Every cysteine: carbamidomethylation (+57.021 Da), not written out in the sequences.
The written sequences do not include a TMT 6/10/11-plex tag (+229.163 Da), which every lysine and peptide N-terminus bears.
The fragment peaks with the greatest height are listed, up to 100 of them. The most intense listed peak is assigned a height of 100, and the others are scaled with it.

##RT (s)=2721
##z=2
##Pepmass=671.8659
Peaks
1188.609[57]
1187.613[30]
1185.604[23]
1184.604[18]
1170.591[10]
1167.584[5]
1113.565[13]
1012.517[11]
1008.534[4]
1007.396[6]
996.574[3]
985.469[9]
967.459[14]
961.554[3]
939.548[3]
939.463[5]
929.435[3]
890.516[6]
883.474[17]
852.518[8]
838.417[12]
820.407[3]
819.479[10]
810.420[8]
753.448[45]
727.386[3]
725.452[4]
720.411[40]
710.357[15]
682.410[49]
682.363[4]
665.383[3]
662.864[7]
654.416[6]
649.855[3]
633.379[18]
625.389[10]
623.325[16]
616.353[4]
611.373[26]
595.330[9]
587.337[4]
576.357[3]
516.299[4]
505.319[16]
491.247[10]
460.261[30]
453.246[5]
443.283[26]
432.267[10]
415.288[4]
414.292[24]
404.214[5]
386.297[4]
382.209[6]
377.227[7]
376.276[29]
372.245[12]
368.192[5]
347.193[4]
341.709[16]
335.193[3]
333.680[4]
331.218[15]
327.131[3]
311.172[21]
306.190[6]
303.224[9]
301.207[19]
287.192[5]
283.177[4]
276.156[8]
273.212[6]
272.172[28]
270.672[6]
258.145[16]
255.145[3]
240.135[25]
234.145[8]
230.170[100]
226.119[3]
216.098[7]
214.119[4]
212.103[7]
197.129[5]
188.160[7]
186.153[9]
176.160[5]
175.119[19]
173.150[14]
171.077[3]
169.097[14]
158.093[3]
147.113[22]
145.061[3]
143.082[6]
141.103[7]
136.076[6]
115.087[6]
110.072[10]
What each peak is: y_1 +K = 376.276; y_2 +E = 505.319; y_3 +Q = 633.379; y_4 +S = 720.411; y_5 +Y = 883.474; y_6 +E = 1012.517; b_1 +T = 331.218; b_2 +E = 460.261; b_3 +Y = 623.325; b_4 +S = 710.357; b_5 +Q = 838.417; b_6 +E = 967.459; y_3-NH3 = 616.353; b_5-H2O = 820.407; a_1 = 303.224; a_2 = 432.267; a_3 = 595.330; a_4 = 682.363; a_5 = 810.420; a_6 = 939.463; p-H2O²⁺ = 662.864; immonium Y = 136.076; cleaved tag = 230.170
Match: TEYSQEK
Confidence: 0.99
Mods: only the fixed ones
Elemental formula: C53[13C]8H97N11[15N]2O20
Theoretical neutral mass: 1341.7182 Da
Source protein: tRNA (adenine(58)-N(1))-methyltransferase non-catalytic subunit TRM6 (Trmt6, Q8MS69)
Residues: 146-152
Organism: Drosophila melanogaster

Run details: Sample organism: Drosophila melanogaster. Experimental condition: extract: iPOND streptavidin pull-down of EdU-labelled nascent chromatin; multiplexed conditions: EdU pulse and thymidine chase replicates. The proteins were cleaved with trypsin. Acquired with HCD fragmentation.